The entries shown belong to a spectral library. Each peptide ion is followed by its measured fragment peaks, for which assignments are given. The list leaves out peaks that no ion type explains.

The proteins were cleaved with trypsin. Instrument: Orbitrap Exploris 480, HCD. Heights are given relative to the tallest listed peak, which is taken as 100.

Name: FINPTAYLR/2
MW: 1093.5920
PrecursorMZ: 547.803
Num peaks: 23
120.081 93 F immonium
136.076 11 Y immonium
175.119 14 y1
200.139 3 IN-CO internal
212.103 4 NP internal
228.134 7 IN internal
233.165 95 a2
261.160 31 b2
288.204 4 y2
360.706 18 y6 2+
375.203 9 b3
408.722 6 y7-H2O 2+
409.217 3 y7-NH3 2+
417.727 6 y7 2+
451.267 7 y3
522.304 8 y4
623.351 11 y5
702.397 3 y6-H2O
703.385 4 y6-NH3
720.404 97 y6
816.434 4 y7-H2O
834.447 100 y7
947.528 5 y8
Confidence in the match: near certain, 99%

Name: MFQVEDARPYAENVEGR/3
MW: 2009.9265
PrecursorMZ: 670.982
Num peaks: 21
101.071 33 Q immonium
102.055 9 E immonium
104.053 53 M immonium
120.081 26 F immonium
175.118 10 y1
201.087 8 AE internal
232.140 15 y2
251.121 77 a2
276.134 14 FQ internal
279.116 18 b2
407.175 20 b3
631.317 68 y11 2+
688.830 23 y12 2+
753.353 69 y13 2+
802.886 100 y14 2+
857.913 16 y15-H2O 2+
858.406 41 y15-NH3 2+
866.916 90 y15 2+
940.450 32 y16 2+
940.955 46 y16 2+ isotope
1034.491 16 y9
Confidence in the match: near certain, 99%

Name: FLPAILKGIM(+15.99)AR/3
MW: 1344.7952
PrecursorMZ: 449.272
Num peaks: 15
104.053 11 M immonium
120.080 100 F immonium
175.119 29 y1
233.164 41 a2
261.158 13 b2
282.181 17 LPA internal
362.554 47 y10 3+
459.283 12 y8 2+
494.802 12 y9 2+
499.302 7 y5-CH4SO
511.330 11 y10-CH4SO 2+
543.329 45 y10 2+
563.297 23 y5
627.395 8 y6-CH4SO
691.392 13 y6
Confidence in the match: near certain, 99%

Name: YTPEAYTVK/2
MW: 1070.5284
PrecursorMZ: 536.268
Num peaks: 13
102.055 11 E immonium
129.102 46 y1-H2O
130.086 26 y1-NH3
136.076 47 Y immonium
147.112 57 y1
237.123 54 a2
246.180 42 y2
265.117 19 b2
298.141 12 PEA internal
404.216 100 y7 2+
581.330 17 y5
710.371 17 y6
807.430 80 y7
Confidence in the match: very likely, 90%